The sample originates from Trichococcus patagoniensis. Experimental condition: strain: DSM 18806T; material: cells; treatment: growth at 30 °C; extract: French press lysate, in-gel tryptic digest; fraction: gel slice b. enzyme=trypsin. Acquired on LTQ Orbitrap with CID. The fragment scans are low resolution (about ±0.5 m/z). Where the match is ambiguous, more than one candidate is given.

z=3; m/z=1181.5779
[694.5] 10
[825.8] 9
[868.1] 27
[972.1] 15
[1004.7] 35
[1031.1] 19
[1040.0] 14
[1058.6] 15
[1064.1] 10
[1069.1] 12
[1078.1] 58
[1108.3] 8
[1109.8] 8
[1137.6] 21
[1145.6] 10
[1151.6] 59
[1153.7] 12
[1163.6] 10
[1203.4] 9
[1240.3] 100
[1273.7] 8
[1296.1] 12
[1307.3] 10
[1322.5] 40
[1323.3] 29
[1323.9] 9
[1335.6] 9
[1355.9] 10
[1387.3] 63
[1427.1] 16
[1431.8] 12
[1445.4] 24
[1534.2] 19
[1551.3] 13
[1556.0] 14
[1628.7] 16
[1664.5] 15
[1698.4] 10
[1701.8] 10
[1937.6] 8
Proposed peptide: IAIEQAEAANAIEGAVLASDAFFPM(ox)NDSVEYAAK
Confidence: tentative, 60%
Fragment assignments: y11 = 1240.3 | y12 = 1387.3 | y13 = 1534.2 | y21++ = 1109.8 | y25++ = 1323.3 | b17 = 1664.5 | b18++ = 868.1 | b20 = 1937.6 | b21++ = 1004.7 | b22++ = 1078.1 | b23++ = 1151.6 | b25++ = 1273.7 | b28++ = 1431.8 | b33++ = 1698.4 | b13-NH3 = 1307.3 | b26-H2O++ or b26-NH3++ = 1322.5